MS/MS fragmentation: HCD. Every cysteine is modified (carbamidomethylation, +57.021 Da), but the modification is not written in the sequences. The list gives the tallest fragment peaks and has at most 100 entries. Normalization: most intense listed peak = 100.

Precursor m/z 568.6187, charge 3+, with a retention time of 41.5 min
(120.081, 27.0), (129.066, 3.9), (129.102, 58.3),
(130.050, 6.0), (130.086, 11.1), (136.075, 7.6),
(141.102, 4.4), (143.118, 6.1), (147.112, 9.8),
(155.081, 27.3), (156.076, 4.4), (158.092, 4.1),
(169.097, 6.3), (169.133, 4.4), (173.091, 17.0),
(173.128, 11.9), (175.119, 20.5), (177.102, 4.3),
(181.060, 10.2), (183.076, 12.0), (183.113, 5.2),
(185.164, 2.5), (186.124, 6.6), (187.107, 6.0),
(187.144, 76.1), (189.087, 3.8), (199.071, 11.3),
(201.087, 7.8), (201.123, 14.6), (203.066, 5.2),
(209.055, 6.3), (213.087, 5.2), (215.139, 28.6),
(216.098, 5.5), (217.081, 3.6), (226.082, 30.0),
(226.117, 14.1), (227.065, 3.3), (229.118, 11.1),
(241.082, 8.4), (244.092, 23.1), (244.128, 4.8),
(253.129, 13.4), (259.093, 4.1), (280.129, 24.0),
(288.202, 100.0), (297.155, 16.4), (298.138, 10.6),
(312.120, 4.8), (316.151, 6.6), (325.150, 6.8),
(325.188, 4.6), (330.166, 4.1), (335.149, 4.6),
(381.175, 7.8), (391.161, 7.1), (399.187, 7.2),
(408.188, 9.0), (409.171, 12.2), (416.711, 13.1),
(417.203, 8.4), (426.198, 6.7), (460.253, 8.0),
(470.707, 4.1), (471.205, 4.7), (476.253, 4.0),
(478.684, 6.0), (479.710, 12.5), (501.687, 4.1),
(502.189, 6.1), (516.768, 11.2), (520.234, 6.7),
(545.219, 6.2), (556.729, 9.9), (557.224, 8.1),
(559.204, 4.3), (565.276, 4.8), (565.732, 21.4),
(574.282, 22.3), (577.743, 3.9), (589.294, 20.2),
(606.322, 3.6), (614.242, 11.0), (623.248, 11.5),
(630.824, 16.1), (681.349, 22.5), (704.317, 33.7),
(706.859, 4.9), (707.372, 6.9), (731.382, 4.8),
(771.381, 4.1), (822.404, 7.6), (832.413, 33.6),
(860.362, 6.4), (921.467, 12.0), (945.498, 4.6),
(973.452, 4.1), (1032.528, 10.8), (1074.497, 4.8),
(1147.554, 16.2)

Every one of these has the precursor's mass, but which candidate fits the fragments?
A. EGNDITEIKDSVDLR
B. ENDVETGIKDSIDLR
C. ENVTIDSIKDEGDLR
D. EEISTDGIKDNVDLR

C: ENVTIDSIKDEGDLR.

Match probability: 99%
Identified fragments:
* 175.119 = y(1) +R
* 288.202 = y(2) +L
* 460.253 = y(4) +GD
* 589.294 = y(5) +E
* 704.317 = y(6) +D
* 832.413 = y(7) +K
* 416.711 = y(7)²⁺
* 945.498 = y(8) +I
* 1032.528 = y(9) +S
* 516.768 = y(9)²⁺
* 1147.554 = y(10) +D
* 574.282 = y(10)²⁺
* 630.824 = y(11)²⁺ +I
* 681.349 = y(12)²⁺ +T
* 244.092 = b(2) +EN
* 158.092 = y(1)-NH3
* 565.276 = y(10)-H2O²⁺
* 226.082 = b(2)-H2O
* 227.065 = b(2)-NH3
* 325.150 = b(3)-H2O
* 426.198 = b(4)-H2O
* 216.098 = a(2)
* 298.138 = IDS-H2O internal
* 316.151 = IDS internal
* 330.166 = TID internal